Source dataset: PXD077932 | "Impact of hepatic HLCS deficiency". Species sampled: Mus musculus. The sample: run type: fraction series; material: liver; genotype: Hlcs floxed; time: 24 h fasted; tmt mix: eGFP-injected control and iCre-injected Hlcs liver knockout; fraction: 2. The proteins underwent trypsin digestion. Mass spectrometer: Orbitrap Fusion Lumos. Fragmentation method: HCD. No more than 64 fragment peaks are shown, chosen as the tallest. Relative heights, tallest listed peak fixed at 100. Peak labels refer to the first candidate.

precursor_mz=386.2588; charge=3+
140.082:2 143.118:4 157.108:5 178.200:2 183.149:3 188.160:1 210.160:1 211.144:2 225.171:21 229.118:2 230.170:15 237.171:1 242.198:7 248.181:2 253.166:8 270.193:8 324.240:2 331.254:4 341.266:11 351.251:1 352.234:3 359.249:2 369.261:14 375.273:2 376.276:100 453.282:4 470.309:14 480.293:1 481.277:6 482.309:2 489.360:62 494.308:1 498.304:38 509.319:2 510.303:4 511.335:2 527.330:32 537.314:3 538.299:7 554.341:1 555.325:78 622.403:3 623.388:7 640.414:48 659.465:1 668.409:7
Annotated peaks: 376.276 -> y1 +K[TMT6plex], 489.360 -> y2 +L, 659.465 -> y4 +GI, 270.193 -> b2 +RI, 369.261 -> b3 +V, 498.304 -> b4 +E, 555.325 -> b5 +G, 668.409 -> b6 +I, 359.249 -> y1-NH3, 253.166 -> b2-NH3, 351.251 -> b3-H2O, 352.234 -> b3-NH3, 480.293 -> b4-H2O, 481.277 -> b4-NH3, 537.314 -> b5-H2O, 538.299 -> b5-NH3, 242.198 -> a2, 341.266 -> a3, 470.309 -> a4, 527.330 -> a5, 640.414 -> a6, 229.118 -> int. VE, 230.170 -> intact tag
Assignment: RIVEGILK[TMT6plex]
Match confidence: firm, 99%
Chemical formula: C50[13C]4H98N13[15N]O13
Calculated mass: 1155.7542 Da
Share of listed intensity explained: 86%
Protein: Elongin-B (Elob, P62869)
Taxon: Mus musculus
Order taken from the database: R1-I2